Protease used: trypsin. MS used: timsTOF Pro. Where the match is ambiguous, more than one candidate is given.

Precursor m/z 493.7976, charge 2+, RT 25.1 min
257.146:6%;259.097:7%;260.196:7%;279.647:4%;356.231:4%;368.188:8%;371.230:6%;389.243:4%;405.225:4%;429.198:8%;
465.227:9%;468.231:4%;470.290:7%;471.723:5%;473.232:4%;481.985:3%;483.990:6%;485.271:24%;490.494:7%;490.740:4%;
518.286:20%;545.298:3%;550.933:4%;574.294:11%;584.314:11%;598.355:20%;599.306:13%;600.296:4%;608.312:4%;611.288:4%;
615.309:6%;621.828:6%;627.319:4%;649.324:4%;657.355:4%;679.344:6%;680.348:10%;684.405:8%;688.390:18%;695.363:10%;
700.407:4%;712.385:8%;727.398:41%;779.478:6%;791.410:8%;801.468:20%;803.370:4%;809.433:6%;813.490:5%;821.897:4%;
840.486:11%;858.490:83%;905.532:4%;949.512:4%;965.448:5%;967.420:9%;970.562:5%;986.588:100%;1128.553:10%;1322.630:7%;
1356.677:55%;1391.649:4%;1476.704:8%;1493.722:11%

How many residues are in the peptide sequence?
It contains 9 residues.

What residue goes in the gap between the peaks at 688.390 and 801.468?
With a residue mass of 113.084, leucine or isoleucine (L/I) matches the gap of 113.078.

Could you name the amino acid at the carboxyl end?
The residue is lysine (K).

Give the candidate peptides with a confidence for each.
1. KGLGIEELK: almost certain, 99%

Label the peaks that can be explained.
260.196	y2 +LK
389.243	y3 +E
518.286	y4 +E
688.390	y6 +GI
801.468	y7 +L
858.490	y8 +G
356.231	b4
598.355	b6 +IE
727.398	b7 +E
840.486	b8 +L
371.230	y3-H2O
986.588	prec
429.198	int. GIEE

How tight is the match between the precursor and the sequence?
Calculation gives m/z 493.7977, hence an error of -0.2 ppm.

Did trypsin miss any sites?
Yes, 1; the enzyme did not cut after K1.

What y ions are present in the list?
y2, y3, y4, y6, y7 and y8.